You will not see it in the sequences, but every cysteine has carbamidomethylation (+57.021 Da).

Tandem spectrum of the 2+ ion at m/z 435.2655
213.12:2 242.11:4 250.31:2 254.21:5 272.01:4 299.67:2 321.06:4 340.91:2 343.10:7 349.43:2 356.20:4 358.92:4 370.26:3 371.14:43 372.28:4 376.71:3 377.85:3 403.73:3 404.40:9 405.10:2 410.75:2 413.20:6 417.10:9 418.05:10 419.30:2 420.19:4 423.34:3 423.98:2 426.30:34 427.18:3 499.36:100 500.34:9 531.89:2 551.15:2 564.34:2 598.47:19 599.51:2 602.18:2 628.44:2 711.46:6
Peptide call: AVAEKVPR (35%); alternatively GTLVPVQR (20%); alternatively another sequence or form (45%)
Matched peaks for the leading candidate:
242.11,b3
254.21,y2-H2O
272.01,y2
371.14,y3 or b4
426.30,precursor-H2O(2+)
499.36,y4
500.34,y4+i
598.47,b6
599.51,b6+i
628.44,y5

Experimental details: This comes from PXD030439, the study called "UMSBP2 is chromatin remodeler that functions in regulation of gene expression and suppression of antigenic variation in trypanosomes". organism=Trypanosoma brucei. Conditions of this sample: material: cell lysate; treatment: affinity pull-down with TbUMSBP2 bait; extract: high-salt eluate, SDS-PAGE gel band, tryptic digest. For digestion, trypsin was used. Fragmentation was carried out by CID, with LTQ Orbitrap as the instrument. Fragment tolerance: 0.5 m/z.